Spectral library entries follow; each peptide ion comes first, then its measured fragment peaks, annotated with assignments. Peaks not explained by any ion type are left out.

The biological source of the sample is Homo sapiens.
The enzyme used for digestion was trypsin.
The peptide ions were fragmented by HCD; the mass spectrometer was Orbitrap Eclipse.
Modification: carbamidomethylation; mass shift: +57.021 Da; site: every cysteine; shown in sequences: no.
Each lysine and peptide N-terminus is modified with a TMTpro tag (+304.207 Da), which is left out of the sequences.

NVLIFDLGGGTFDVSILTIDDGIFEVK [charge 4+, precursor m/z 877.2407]
[120.081, 338] [immonium F];[173.128, 42] [int. SI-CO];[183.113, 24] [int. SI-H2O];[187.107, 19] [int. VS];[187.144, 61] [int. LT-CO];
[197.128, 27] [int. LT-H2O];[201.123, 74] [int. SI];[215.139, 40] [int. LT];[216.098, 33] [int. GGT];[221.128, 19] [int. TF-CO];
[229.118, 24] [int. DL];[233.165, 31] [int. IF-CO];[235.108, 30] [int. FD-CO];[249.123, 73] [int. TF];[261.160, 31] [int. IF];
[263.102, 114] [int. FD];[273.119, 20] [int. GGGT];[277.118, 69] [int. FE];[286.139, 30] [int. DLG];[288.082, 41] [int. DDG];
[305.214, 50] [intact tag];[330.166, 22] [int. TID];[364.150, 47] [int. TFD];[376.186, 102] [int. IFD];[401.167, 43] [int. IDDG];
[419.258, 176] [b1];[433.208, 22] [int. FDLG];[451.320, 565] [y1];[490.331, 70] [a2];[518.326, 516] [b2];
[550.389, 362] [y2];[603.415, 45] [a3];[631.410, 999] [b3];[661.422, 52] [y3-H2O];[679.432, 213] [y3];
[716.499, 44] [a4];[744.495, 619] [b4];[826.500, 354] [y4];[891.562, 116] [b5];[996.606, 53] [y6];
[1006.589, 525] [b6];[1111.630, 26] [y7];[1119.672, 123] [b7];[1176.694, 67] [b8];[1226.658, 70] [y8];
[1233.715, 54] [b9];[1290.738, 21] [b10];[1440.788, 30] [y10]
P(correct): 0.99